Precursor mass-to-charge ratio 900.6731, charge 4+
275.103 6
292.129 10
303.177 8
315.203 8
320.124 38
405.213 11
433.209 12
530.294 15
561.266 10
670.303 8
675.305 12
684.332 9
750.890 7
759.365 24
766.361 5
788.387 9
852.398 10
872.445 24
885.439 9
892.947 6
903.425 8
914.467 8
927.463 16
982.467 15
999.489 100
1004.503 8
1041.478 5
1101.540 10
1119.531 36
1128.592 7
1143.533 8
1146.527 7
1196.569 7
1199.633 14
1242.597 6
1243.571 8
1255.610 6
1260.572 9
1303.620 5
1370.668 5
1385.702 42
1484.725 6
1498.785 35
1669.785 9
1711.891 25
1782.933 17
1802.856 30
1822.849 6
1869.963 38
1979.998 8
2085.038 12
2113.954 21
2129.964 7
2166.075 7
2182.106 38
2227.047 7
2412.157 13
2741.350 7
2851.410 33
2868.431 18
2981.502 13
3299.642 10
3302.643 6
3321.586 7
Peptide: ADAQQNKFNKDQQSAFYEILNM[Oxidation]PNLNEEQR
P(correct): 90%
PTMs: oxidation on M22
Molecular formula: C153H235N45O54S
Mass error: -3.2 ppm
Matched intensity: 25%
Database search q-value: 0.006
Source protein: Immunoglobulin G-binding protein A (spa, P38507)
Taxon: Staphylococcus aureus
Ion assignments: y2 at 303.177; y4 at 561.266; y5 at 675.305; y6 at 788.387; y8 at 999.489; y9 at 1146.527; b8 at 903.425; b11 at 1260.572; b18 at 2113.954; b19 at 2227.047; y8-NH3 at 982.467; y10-CH4SO at 1196.569; b11-H2O at 1242.597; b11-NH3 at 1243.571; b12-H2O at 1370.668

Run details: Species: Saccharomyces cerevisiae. Recorded for this sample: material: cell lysate; extract: GFP-Trap immunoprecipitate. Digestion enzyme: trypsin. MS instrument: Q Exactive HF. Charge deconvolution was applied to those fragments whose charge was readable.